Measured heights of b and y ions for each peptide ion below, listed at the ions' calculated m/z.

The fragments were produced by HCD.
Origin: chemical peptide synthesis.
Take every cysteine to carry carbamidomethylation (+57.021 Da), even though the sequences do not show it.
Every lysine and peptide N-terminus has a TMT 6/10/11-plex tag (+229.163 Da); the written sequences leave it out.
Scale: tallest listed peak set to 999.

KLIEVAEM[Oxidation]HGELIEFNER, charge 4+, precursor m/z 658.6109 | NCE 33
175.12	160	y1
294.22	60	b1^2
350.76	70	b2^2
407.30	110	b3^2
418.20	50	y3
471.82	180	b4^2
509.30	200	b9^3
521.36	220	b5^2
528.31	310	b10^3
556.88	360	b6^2
565.27	210	y4
571.32	809	b11^3
609.01	330	b12^3
621.40	999	b7^2
622.31	180	y10^2
646.71	70	b13^3
689.72	60	b14^3
694.32	410	y5
694.91	400	b8^2
695.82	50	y11^2
763.44	50	b9^2
807.40	390	y6
845.40	50	y14^2
920.48	280	y7
1049.53	140	y8
1106.55	330	y9
1243.61	30	y10

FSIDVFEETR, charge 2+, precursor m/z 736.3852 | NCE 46
175.12	480	y1
276.17	480	y2
377.24	300	b1
405.21	120	y3
464.27	250	b2
534.25	40	y4
577.35	100	b3
681.32	50	y5
692.38	999	b4
780.39	230	y6
791.45	210	b5
895.42	30	y7
938.52	50	b6
1067.56	20	b7
1095.53	20	y9

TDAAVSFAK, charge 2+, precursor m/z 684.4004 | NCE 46
331.22	150	b1
376.28	210	y1
446.24	999	b2
447.31	150	y2
517.28	579	b3
588.32	539	b4
594.38	60	y3
681.41	120	y4
687.39	190	b5
774.42	100	b6
780.48	30	y5
851.52	10	y6
921.49	10	b7
922.56	20	y7

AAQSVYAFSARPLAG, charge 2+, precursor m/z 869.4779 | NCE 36
147.08	10	y2
260.16	40	y3
301.21	999	b1
357.21	400	y4
372.24	769	b2
500.30	599	b3
513.31	100	y5
584.35	110	y6
587.34	639	b4
671.38	170	y7
686.40	679	b5
691.37	549	b11^2
739.90	20	b12^2
796.44	70	b13^2
818.45	240	y8
831.96	70	b14^2
849.47	480	b6
889.49	270	y9
920.50	470	b7
1052.55	420	y10
1067.57	190	b8
1151.62	170	y11
1154.60	100	b9
1225.64	70	b10
1238.65	430	y12
1366.71	270	y13
1437.75	360	y14

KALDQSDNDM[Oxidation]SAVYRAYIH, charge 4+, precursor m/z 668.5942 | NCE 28
156.08	999	y1
269.16	100	y2
294.22	25	b1^2
329.74	25	b2^2
386.28	75	b3^2
411.72	12	y6^2
432.22	12	y3
443.79	387	b4^2
461.25	25	y7^2
496.77	37	y8^2
507.82	87	b5^2
540.29	25	y9^2
551.34	50	b6^2
608.85	200	b7^2
613.80	50	y10^2
659.36	37	y5
665.87	100	b8^2
723.39	375	b9^2
723.71	25	b15^3
728.34	25	y12^2
747.38	75	b16^3
796.90	25	b10^2
801.74	375	b17^3
822.43	87	y6
839.43	375	b18^3
840.42	75	b11^2
875.94	25	b12^2
893.40	12	y15^2
921.49	75	y7
925.47	25	b13^2
992.53	37	y8
1079.56	50	y9
1202.10	25	b17^2

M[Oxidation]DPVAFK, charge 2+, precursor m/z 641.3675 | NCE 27
376.28	100	y1
377.21	90	b1
492.23	629	b2
523.34	110	y2
594.38	110	y3
688.35	20	b4
759.39	40	b5
790.50	999	y5
905.53	100	y6

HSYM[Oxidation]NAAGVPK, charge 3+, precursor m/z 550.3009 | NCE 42
237.17	110	y2^2
309.17	140	b3^2
367.23	120	b1
376.28	220	y1
382.68	410	b4^2
439.71	450	b5^2
454.26	140	b2
473.33	999	y2
475.22	210	b6^2
510.74	20	b7^2
617.32	180	b3
629.42	80	y4
700.46	80	y5
764.36	70	b4

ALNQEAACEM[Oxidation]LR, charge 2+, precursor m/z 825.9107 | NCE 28
175.12	666	y1
301.21	999	b1
414.29	666	b2
528.33	333	b3
656.39	333	b4
856.47	333	b6
927.51	333	b7